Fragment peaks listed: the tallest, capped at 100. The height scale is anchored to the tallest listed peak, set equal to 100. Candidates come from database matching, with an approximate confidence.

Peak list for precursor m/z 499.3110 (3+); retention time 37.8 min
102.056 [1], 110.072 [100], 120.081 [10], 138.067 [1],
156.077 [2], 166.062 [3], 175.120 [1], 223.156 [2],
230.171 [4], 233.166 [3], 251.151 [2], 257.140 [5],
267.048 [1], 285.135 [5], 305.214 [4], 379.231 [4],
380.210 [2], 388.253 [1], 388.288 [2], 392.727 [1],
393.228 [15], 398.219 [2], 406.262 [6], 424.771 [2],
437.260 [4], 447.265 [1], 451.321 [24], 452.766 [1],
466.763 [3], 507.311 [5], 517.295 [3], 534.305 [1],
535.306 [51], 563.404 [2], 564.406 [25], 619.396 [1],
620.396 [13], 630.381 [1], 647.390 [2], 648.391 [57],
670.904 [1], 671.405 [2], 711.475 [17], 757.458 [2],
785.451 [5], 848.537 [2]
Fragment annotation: 102.056 imm E; 110.072 imm H; 120.081 imm F; 223.156 int IH-28; 251.151 int IH; 257.140 int HF-28; 285.135 int HF; 305.214 cleaved tag; 393.228 b4^2+; 398.219 int IHF; 406.262 b1; 424.771 y4^2+; 451.321 y1; 466.763 b5^2+; 507.311 a2; 517.295 b2-18; 535.306 b2; 564.406 y2; 620.396 a3; 630.381 b3-18; 648.391 b3; 711.475 y3; 757.458 a4; 785.451 b4; 848.537 y4
Top candidate: (+304.21)-TEIHFLK(+304.21)
Match confidence: 0.99
PTMs: a TMTpro tag on the N-terminus and a TMTpro tag on K7
Theoretical neutral mass: 1494.9055 Da
Precursor mass error: +3.8 ppm
Intensity explained: 90%
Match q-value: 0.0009
Protein match: Integrin alpha-7 (Itga7, Q61738)
Position in protein: 672-678
Species: Mus musculus
Measured neutral mass: 1494.911 Da
Order taken from the database: none

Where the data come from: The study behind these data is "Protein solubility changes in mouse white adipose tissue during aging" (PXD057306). The sample was taken from Mus musculus. The study examines how protein solubility (the insoluble proteome) changes in mouse white adipose tissue with aging. Soluble and insoluble tissue fractions were labeled with 18-plex TMT, pooled into one mix, and analyzed as a series of basic pH reverse phase fractions. Peptides were produced with trypsin as the protease. Acquired on Q Exactive HF with HCD.